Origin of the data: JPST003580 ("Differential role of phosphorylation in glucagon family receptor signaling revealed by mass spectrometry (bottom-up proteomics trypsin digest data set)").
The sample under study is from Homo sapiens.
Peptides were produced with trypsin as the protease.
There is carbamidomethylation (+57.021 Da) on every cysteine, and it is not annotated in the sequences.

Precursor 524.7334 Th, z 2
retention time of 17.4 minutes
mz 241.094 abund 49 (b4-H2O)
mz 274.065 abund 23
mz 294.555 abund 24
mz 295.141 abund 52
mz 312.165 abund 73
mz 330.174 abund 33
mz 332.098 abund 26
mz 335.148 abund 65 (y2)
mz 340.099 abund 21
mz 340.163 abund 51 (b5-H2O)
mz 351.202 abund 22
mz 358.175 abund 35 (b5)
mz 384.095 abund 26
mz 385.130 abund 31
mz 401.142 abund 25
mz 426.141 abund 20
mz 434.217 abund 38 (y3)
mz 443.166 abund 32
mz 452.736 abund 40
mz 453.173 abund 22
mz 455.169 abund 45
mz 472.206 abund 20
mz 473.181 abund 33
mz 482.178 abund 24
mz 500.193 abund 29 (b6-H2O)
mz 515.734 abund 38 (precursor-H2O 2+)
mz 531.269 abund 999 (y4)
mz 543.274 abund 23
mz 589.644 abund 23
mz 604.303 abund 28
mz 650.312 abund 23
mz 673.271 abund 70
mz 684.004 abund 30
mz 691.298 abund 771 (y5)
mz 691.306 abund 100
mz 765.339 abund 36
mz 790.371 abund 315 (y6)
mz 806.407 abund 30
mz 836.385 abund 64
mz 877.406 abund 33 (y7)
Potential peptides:
1) GGGSVCPVCR: very strong
PTMs: only the fixed ones; Molecular formula: C40H69N15O14S2; Calculated monoisotopic mass: 1047.4590 Da; Intensity explained: 70%; Cleavages seen: 6 of 9; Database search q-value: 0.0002; Source protein: E3 ubiquitin-protein ligase TRIM21 (TRIM21, P19474); Organism: Homo sapiens; Measured neutral mass: 1047.452 Da; Order not shown by the fragments: C9-R10